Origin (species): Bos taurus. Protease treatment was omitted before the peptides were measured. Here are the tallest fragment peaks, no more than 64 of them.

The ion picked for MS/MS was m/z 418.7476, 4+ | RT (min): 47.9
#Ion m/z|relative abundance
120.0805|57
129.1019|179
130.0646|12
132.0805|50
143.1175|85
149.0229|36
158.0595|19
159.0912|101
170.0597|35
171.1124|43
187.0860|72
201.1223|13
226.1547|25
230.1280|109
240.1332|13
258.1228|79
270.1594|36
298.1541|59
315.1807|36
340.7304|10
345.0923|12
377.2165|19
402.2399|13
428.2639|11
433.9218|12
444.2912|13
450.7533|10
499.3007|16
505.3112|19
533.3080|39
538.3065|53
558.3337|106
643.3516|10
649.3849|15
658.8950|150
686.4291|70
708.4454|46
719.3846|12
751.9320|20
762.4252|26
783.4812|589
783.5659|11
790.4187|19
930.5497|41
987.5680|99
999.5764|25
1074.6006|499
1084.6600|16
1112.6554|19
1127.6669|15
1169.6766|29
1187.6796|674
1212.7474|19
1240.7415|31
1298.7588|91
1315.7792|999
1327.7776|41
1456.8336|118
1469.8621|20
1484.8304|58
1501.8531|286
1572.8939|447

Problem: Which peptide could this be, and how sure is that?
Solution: VAWKISGFPKNRVIG - 0.99

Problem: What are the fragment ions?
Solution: 120.0805 = immonium F | 143.1175 = a2 | 159.0912 = immonium W | 171.1124 = b2 | 201.1223 = internal IS | 226.1547 = internal PK | 230.1280 = internal AW-CO | 258.1228 = internal AW | 315.1807 = internal WK | 428.2639 = internal WKI | 444.2912 = y4 | 499.3007 = internal AWKI | 558.3337 = y5 | 649.3849 = y12-H2O²⁺ | 686.4291 = y6 | 708.4454 = internal PKNRVI | 783.4812 = y7 | 930.5497 = y8 | 987.5680 = y9 | 1074.6006 = y10 | 1169.6766 = y11-H2O | 1187.6796 = y11 | 1298.7588 = y12-NH3 | 1315.7792 = y12 | 1484.8304 = y13-NH3 | 1501.8531 = y13 | 1572.8939 = y14

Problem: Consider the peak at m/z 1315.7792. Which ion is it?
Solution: The signal at m/z 1315.7792 is annotated y12: the last 12 residues (KISGFPKNRVIG), charge 1+.

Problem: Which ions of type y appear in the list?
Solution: y4, y5, y6, y7, y8, y9, y10, y11, y12, y13 and y14.

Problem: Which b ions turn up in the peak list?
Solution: b2.